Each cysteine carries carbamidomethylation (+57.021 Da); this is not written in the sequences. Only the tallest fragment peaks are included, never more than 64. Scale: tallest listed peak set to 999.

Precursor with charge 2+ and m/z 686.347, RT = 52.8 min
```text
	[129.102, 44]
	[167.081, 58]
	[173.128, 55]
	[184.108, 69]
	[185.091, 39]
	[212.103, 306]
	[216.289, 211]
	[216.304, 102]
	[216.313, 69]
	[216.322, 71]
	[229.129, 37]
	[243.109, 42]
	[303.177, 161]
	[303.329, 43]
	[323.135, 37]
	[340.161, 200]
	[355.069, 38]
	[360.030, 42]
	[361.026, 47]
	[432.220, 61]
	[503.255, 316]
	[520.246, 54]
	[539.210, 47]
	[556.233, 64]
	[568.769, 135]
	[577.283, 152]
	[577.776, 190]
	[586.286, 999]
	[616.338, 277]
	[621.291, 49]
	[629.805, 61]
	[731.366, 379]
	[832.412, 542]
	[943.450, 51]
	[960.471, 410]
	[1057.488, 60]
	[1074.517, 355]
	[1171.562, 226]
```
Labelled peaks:
internal SP-H2O: 167.081
a2: 173.128
internal PN-CO: 184.108
internal SP: 185.091
internal PN: 212.103
y2-NH3: 229.129
internal NQ: 243.109
y3: 303.177
internal PNQ: 340.161
y4: 432.220
y5: 503.255
internal PNQTD: 556.233
y11-H2O^2+: 577.283
y11-NH3^2+: 577.776
y11^2+: 586.286
y6: 616.338
y12-NH3^2+: 621.291
y12^2+: 629.805
y7: 731.366
y8: 832.412
y9-NH3: 943.450
y9: 960.471
y10-NH3: 1057.488
y10: 1074.517
y11: 1171.562
Possible sequences: {"LSPNQTDIAEGAR": "high"}
Mods: none | Formula: C56H94N18O22 | Monoisotopic mass: 1370.6790 Da | Matched intensity: 85% | Precursor neutral mass: 1370.679 Da | Residues whose order the peaks leave open: G11-R13

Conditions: Sample details: organism: microbial mat metagenome (Epsilon- and Gammaproteobacteria); material: filamentous microbial biofilm; setting: shallow-water marine gas vent, about 3 m depth; extract: total protein, Laemmli buffer and urea, in-gel trypsin digest; method: label-free nanoLC-MS/MS, C18, Q Exactive HF, data-dependent acquisition. Enzyme used for proteolysis: trypsin.